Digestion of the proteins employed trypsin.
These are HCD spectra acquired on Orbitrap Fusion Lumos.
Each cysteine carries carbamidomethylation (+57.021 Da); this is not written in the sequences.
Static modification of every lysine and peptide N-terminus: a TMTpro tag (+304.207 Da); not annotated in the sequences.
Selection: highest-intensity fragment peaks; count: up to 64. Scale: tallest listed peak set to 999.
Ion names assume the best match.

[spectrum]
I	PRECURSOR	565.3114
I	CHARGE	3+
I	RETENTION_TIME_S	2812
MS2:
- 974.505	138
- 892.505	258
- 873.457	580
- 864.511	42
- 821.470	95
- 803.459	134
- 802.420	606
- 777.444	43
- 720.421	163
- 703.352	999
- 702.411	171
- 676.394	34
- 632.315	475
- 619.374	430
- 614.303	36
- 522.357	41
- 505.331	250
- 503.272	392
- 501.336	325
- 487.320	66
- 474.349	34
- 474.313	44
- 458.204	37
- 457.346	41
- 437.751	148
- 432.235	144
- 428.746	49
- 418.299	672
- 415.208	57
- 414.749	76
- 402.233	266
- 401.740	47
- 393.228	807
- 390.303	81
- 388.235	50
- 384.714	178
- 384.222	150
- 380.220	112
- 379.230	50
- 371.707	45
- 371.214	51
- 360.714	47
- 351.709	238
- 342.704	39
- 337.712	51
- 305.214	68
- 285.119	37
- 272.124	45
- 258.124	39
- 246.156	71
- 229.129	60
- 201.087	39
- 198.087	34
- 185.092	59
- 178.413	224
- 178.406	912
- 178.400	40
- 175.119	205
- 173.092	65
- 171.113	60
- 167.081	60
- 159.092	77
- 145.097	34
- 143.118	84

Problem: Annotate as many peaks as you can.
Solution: 175.119 (y1 +R); 246.156 (y2 +A); 432.235 (y3 +W); 503.272 (y4 +A); 632.315 (y5 +E); 703.352 (y6 +A); 802.420 (y7 +V); 873.457 (y8 +A); 974.505 (y9 +T); 418.299 (b1 +L); 505.331 (b2 +S); 619.374 (b3 +N); 720.421 (b4 +T); 821.470 (b5 +T); 892.505 (b6 +A); 229.129 (y2-NH3); 415.208 (y3-NH3); 614.303 (y5-H2O); 487.320 (b2-H2O); 702.411 (b4-H2O); 803.459 (b5-H2O); 390.303 (a1); 864.511 (a6); 143.118 (internal-AV-CO); 145.097 (internal-TA-CO); 171.113 (internal-AV); 173.092 (internal-TA); 201.087 (internal-AE); 258.124 (internal-AW); 272.124 (internal-AEA); 458.204 (internal-AEAW); 159.092 (Imm-W); 305.214 (intact tag)

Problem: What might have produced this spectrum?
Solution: LSNTTAVAEAWAR
Certainty: confident
Next best: -